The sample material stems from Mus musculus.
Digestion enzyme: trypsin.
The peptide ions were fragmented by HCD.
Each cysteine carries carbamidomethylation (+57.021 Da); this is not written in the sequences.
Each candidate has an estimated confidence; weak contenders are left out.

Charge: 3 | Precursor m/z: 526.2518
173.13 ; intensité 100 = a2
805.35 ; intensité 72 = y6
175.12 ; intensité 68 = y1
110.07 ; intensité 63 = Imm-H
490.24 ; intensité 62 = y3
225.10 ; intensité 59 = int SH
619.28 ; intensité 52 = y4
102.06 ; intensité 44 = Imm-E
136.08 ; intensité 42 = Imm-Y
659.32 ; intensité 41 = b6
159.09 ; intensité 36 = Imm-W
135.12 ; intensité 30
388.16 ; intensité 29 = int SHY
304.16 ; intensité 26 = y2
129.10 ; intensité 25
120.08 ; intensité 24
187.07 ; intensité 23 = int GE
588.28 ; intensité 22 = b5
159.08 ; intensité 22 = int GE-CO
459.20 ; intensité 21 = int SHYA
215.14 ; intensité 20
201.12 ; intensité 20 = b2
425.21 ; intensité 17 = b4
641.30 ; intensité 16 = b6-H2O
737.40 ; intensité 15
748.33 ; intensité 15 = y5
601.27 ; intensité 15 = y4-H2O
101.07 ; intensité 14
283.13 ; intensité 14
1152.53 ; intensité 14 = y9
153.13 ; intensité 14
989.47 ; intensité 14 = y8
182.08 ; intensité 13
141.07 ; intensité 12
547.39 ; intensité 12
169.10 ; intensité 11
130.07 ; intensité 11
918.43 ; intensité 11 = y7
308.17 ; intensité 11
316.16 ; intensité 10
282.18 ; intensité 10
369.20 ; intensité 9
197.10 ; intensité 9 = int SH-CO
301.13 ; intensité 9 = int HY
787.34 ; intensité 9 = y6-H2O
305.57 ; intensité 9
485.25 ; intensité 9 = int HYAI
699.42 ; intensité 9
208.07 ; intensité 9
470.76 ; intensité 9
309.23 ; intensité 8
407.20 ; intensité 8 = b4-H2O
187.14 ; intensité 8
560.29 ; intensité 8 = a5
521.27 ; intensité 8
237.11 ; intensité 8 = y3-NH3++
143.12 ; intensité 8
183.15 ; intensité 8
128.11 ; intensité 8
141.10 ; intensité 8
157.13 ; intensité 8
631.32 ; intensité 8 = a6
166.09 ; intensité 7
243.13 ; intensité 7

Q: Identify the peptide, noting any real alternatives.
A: TVSHYAIGEEWER
Reliability: 99%